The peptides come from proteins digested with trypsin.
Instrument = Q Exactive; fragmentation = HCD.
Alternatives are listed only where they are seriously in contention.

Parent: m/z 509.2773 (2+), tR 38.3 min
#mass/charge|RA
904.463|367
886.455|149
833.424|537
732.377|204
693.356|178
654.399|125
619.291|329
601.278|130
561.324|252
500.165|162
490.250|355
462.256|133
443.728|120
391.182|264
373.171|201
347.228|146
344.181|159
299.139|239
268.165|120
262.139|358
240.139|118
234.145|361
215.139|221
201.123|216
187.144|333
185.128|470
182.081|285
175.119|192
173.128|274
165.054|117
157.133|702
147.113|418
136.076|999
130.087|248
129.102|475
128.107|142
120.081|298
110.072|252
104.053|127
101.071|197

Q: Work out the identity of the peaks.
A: 147.11 (y1 +K); 262.14 (y2 +D); 391.18 (y3 +E); 490.25 (y4 +V); 619.29 (y5 +E); 732.38 (y6 +L); 833.42 (y7 +T); 904.46 (y8 +A); 185.13 (b2 +IA); 129.10 (y1-H2O); 130.09 (y1-NH3); 373.17 (y3-H2O); 601.28 (y5-H2O); 886.46 (y8-H2O); 443.73 (y8-H2O++); 268.17 (b3-H2O); 157.13 (a2); 187.14 (internal TL-CO); 215.14 (internal TL); 344.18 (internal TLE)

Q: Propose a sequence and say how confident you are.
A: IATLEVEDK
Probability: 0.99

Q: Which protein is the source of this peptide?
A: Nucleolar MIF4G domain-containing protein 1 homolog (CG9004, Q9W020), residues 446 to 454.

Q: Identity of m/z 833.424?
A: Identity of m/z 833.424: y7 - the last 7 residues (TLEVEDK), charge 1+.

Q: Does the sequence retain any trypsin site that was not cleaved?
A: Count: 0.

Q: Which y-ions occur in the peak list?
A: y1, y2, y3, y4, y5, y6, y7 and y8.